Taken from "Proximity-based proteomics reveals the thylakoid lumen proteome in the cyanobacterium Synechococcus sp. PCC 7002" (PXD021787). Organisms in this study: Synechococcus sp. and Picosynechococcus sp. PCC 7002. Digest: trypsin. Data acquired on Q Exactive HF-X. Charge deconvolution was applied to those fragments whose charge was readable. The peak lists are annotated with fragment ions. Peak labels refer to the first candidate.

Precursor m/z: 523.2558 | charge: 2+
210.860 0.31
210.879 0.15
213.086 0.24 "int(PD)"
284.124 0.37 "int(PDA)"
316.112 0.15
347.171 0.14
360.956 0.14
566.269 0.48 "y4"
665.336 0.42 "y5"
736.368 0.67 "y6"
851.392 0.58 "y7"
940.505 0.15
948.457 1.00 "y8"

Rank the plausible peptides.
PPDAVYNNR, high

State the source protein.
Small ribosomal subunit protein uS7 (rpsG, B1XI65, Picosynechococcus sp.), residues 13 to 21.

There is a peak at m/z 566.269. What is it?
The identity of the m/z 566.269 peak is y4: the last 4 residues (YNNR), charge 1+.